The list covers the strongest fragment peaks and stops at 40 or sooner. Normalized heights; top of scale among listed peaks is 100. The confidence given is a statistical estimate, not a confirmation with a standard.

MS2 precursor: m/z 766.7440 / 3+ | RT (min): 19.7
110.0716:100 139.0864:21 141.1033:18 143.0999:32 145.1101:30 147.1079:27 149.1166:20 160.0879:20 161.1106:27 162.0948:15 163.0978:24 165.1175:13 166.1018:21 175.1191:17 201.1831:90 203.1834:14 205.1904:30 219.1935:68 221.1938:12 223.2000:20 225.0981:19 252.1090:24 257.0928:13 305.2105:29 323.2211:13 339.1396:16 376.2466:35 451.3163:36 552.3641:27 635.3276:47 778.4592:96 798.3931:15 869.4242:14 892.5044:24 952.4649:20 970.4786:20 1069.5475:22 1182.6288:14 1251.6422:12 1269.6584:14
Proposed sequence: [iTRAQ8plex]-ASGN[Deamidated]YATVISHNPETK[iTRAQ8plex] (confidence 95%)
Mods: an iTRAQ 8-plex tag on the N-terminus, deamidation on N4 and an iTRAQ 8-plex tag on K16; Monoisotopic mass: 2297.2113 Da; Precursor error: -0.5 ppm; Matched intensity: 52%; Cleavages seen: 12 of 15; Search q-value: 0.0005
Peak labels:
110.0716  imm. H
225.0981  internal SH
252.1090  internal HN
305.2105  whole tag
339.1396  internal SHN
376.2466  b1
451.3163  y1
552.3641  y2
635.3276  b4
778.4592  y4
798.3931  b5
869.4242  b6
892.5044  y5
952.4649  b7-H2O
970.4786  b7
1069.5475  b8
1182.6288  b9
1251.6422  b10-H2O
1269.6584  b10

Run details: Taxonomy: Acanthochromis polyacanthus. Recorded for this sample: material: whole brain; time: juvenile, 5 weeks old; extract: protein, tryptic peptides, SCX fractionated; mixed channels: control and elevated CO2 (short-term, long-term, inter-generational) for sensitive and tolerant parental phenotypes. Enzyme used for proteolysis: trypsin. The instrument used was Q Exactive HF.